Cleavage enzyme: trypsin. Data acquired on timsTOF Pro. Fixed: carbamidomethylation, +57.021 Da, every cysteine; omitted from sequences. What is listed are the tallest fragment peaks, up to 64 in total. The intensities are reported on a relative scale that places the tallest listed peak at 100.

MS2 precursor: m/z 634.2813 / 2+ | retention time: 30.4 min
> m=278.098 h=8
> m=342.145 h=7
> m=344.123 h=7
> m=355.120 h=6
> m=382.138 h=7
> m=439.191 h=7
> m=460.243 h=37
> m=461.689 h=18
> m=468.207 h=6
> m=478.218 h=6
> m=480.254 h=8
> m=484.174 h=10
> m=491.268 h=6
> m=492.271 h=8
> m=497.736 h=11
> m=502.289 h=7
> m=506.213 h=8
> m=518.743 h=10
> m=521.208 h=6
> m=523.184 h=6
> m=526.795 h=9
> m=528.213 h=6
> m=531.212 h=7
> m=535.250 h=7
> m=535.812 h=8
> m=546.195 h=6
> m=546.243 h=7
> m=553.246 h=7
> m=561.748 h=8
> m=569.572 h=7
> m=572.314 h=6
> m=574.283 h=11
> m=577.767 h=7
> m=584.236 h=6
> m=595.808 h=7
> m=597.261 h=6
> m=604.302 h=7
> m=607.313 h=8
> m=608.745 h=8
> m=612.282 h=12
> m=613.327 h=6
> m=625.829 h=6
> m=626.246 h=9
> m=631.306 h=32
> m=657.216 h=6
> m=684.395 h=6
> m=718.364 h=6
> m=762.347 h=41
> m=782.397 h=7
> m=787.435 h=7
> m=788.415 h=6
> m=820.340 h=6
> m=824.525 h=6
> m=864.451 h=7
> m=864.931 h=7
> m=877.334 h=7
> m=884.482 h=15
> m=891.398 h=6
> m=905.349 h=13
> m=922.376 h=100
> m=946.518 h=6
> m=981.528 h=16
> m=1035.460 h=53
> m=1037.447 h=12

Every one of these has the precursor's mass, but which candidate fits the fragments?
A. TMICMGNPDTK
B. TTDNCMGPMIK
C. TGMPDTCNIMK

(A)
Number of matched b and y ions: 8 for A, 1 for B and 1 for C.

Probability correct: 99%
Ions assigned: 922.376 y8 | 1035.460 y9 | 762.347 y7 | 460.243 y4 | 631.306 y6 | 461.689 y8++ | 905.349 y8-NH3 | 574.283 y5 | 506.213 b4 | 478.218 a4